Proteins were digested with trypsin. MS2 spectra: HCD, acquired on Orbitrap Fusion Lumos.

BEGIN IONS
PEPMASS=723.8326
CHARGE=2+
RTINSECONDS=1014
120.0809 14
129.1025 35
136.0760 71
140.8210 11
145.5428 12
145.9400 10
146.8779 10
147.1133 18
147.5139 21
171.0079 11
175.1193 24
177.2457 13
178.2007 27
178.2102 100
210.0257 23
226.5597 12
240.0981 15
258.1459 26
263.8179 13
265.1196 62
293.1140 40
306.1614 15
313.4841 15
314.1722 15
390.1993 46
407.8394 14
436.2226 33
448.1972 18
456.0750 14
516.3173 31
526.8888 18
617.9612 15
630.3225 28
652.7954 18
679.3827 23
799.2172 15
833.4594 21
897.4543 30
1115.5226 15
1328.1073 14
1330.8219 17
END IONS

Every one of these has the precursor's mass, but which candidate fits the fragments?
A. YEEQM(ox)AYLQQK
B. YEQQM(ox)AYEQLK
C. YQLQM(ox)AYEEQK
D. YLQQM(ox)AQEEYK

A, namely YEEQM(ox)AYLQQK. The b and y ion matches total 5 for A, 2 for B, 1 for C and 1 for D.

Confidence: 99%
Peaks accounted for:
- y1-H2O, 129.1025
- Y immonium, 136.0760
- y1, 147.1133
- y2-NH3, 258.1459
- a2, 265.1196
- b2, 293.1140
- y4, 516.3173
- y5, 679.3827
- y7-CH4SO, 833.4594
- y7, 897.4543